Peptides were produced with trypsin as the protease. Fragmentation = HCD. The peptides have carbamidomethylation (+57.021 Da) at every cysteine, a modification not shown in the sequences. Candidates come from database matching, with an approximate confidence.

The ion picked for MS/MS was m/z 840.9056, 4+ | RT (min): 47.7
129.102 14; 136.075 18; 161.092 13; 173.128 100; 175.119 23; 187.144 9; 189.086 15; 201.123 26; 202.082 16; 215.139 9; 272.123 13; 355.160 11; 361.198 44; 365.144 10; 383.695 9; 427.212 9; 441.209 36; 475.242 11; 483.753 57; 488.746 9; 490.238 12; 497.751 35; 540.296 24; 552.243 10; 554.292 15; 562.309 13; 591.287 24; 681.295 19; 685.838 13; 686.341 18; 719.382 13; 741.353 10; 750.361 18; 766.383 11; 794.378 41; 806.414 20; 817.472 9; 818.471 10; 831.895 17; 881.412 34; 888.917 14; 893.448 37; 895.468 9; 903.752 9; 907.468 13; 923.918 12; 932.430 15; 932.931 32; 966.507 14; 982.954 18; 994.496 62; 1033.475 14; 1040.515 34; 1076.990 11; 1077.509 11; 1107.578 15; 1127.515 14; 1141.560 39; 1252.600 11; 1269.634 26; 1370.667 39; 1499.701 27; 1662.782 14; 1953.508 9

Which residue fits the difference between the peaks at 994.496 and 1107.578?
The spacing comes out at 113.082. That corresponds to leucine or isoleucine (L/I), residue mass 113.084.

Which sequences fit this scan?
TVNKHGDEIITSTTSNYETQTFSSKTEWR (secure, 98%)

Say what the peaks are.
175.119 -> y1; 361.198 -> y2; 490.238 -> y3; 591.287 -> y4; 719.382 -> y5; 806.414 -> y6; 893.448 -> y7; 1040.515 -> y8; 1141.560 -> y9; 1370.667 -> y11; 685.838 -> y11(2+); 1499.701 -> y12; 750.361 -> y12(2+); 1662.782 -> y13; 831.895 -> y13(2+); 888.917 -> y14(2+); 932.430 -> y15(2+); 982.954 -> y16(2+); 1033.475 -> y17(2+); 1076.990 -> y18(2+); 1127.515 -> y19(2+); 201.123 -> b2; 881.412 -> b8; 441.209 -> b8(2+); 994.496 -> b9; 497.751 -> b9(2+); 1107.578 -> b10; 554.292 -> b10(2+); 1252.600 -> y10-NH3; 741.353 -> y12-H2O(2+); 923.918 -> y15-NH3(2+); 562.309 -> b5-H2O; 488.746 -> b9-H2O(2+); 173.128 -> a2; 161.092 -> internal TS-CO; 187.144 -> internal IT-CO; 189.086 -> internal TS; 202.082 -> internal SN; 215.139 -> internal IT; 365.144 -> internal SNY; 136.075 -> Y immonium; 686.341 -> y11(2+) iso1; 932.931 -> y15(2+) iso1

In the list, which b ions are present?
b2, b8, b9 and b10.